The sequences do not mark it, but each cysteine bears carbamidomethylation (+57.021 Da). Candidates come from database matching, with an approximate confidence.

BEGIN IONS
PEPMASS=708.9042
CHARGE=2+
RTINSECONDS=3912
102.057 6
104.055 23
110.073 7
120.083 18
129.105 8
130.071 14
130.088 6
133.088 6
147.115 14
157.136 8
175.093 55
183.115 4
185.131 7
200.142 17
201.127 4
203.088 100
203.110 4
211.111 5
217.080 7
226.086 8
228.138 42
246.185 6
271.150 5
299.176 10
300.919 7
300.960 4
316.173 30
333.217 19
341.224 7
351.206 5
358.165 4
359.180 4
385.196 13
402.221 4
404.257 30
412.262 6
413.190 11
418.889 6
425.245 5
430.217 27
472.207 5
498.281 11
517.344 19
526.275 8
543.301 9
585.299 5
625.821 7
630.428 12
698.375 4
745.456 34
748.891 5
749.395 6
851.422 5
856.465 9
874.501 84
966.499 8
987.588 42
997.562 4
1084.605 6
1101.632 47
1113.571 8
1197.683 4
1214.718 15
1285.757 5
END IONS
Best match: MALNIEDIIASVK
Confidence: 99%
Alternatives: -
Formula: C62H109N15O20S | Precursor mass error: +17.2 ppm | Share of listed intensity explained: 79% | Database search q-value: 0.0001 | Protein's organism: Brochothrix thermosphacta | Order not shown by the fragments: none
Identified fragments:
| m/z | ion |
|---|---|
| 102.057 | imm. E |
| 104.055 | imm. M |
| 129.105 | y1-H2O |
| 130.088 | y1-NH3 |
| 147.115 | y1 |
| 157.136 | AL-CO internal |
| 175.093 | a2 |
| 185.131 | AL internal |
| 200.142 | LN-CO internal |
| 203.088 | b2 |
| 228.138 | LN internal |
| 246.185 | y2 |
| 299.176 | ALN internal |
| 316.173 | b3 |
| 333.217 | y3 |
| 341.224 | LNI internal |
| 358.165 | IED internal |
| 402.221 | a4 |
| 404.257 | y4 |
| 412.262 | ALNI internal |
| 413.190 | b4-NH3 |
| 430.217 | b4 |
| 472.207 | NIED internal |
| 517.344 | y5 |
| 526.275 | b5-NH3 |
| 543.301 | b5 |
| 630.428 | y6 |
| 745.456 | y7 |
| 874.501 | y8 |
| 987.588 | y9 |
| 1084.605 | y10-NH3 |
| 1101.632 | y10 |
| 1197.683 | y11-NH3 |
| 1214.718 | y11 |
| 1285.757 | y12 |

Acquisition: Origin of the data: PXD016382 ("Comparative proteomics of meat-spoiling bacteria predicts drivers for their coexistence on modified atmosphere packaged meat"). The sample: material: bacterial cells; medium: meat simulation medium; time: exponential growth phase. Digestion of the proteins employed trypsin. Measured on Q Exactive HF-X (HCD).